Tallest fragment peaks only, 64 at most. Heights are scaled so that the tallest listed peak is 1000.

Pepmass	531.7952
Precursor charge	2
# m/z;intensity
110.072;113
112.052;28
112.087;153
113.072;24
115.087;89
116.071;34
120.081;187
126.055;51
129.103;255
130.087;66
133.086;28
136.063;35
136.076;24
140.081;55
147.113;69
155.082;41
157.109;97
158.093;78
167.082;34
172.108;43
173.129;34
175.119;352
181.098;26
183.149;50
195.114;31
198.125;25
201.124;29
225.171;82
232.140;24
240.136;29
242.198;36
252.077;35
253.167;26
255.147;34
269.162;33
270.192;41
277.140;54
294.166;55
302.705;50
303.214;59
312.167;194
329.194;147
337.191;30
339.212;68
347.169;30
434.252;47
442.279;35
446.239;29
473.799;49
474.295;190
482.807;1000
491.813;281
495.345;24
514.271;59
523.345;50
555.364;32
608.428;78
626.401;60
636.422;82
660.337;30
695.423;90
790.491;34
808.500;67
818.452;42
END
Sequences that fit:
1) RIS(ph)AIIPGR - near certain
Molecular formula: C43H80N15O14P
Theoretical neutral mass: 1061.5747 Da
Precursor mass error: +1.1 ppm
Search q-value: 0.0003
Protein: SH3 domain signaling protein (NCU01883, Q7SHC3)
Location: 289-297
Protein's organism: Neurospora crassa
Neutral mass: 1061.576 Da
Interpreted peaks: y1 = 175.119 | y2 = 232.140 | y3 = 329.194 | y4 = 442.279 | y5 = 555.364 | y6 = 626.401 | b2 = 270.192 | y1-H2O = 157.109 | y1-NH3 = 158.093 | y3-NH3 = 312.167 | y7-H3PO4 = 695.423 | y8-H3PO4 = 808.500 | b2-NH3 = 253.167 | b3-H3PO4 = 339.212 | b6-H3PO4 = 636.422 | b8-H3PO4 = 790.491 | a2 = 242.198 | precursor-H3PO4^2 = 482.807 | int PG = 155.082 | imm R-NH3 = 112.087

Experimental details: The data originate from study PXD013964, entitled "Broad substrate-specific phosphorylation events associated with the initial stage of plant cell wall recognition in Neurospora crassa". Material from Neurospora crassa was analysed. Experimental condition: strain: FGSC 2489; genotype: wild type; medium: Vogel's salts, pre-grown on 2% sucrose; treatment: D-glucose; dose: 2 mM; time: 2 minute; extract: IMAC phosphopeptide enrichment. Protease: trypsin. MS instrument: Q Exactive.